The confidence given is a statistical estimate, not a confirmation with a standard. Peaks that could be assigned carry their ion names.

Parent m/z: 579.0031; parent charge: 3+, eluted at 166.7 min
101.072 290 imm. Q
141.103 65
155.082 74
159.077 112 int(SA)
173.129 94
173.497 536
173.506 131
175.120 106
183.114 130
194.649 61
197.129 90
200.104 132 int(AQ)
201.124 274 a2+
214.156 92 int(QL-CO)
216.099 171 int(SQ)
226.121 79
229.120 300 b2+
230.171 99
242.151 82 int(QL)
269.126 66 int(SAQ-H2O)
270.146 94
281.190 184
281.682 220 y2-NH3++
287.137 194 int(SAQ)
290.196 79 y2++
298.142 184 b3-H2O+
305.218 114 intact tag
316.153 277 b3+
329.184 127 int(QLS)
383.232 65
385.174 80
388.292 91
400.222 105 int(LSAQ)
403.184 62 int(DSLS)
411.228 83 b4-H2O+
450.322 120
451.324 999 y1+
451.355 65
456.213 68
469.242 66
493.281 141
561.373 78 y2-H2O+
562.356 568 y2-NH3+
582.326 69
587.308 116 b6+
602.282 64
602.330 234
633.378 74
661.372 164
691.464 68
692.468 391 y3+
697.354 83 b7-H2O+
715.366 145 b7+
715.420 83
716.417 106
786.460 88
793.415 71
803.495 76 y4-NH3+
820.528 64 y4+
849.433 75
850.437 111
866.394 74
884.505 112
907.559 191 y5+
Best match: IDSLSAQLSQLQK[TMTpro] 0.99
Mods: a TMTpro tag on K13; Formula: C69[13C]7H132N18[15N]2O25; Explained intensity: 60%; Protein's organism: Mus musculus; Precursor neutral mass: 1733.987 Da; Order not fixed by the main ion series: I1-D2, L4-A6

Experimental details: Derived from Mus musculus. Cells lysed in 2% SDS/TCEP buffer with protease and phosphatase inhibitors, boiled, clarified; protein digested and analysed by LC-MS/MS on an Orbitrap Fusion, likely isobaric-labelled multiplexes with peptide fractions. The proteins were cleaved with trypsin. MS2 spectra: HCD, acquired on Orbitrap Fusion.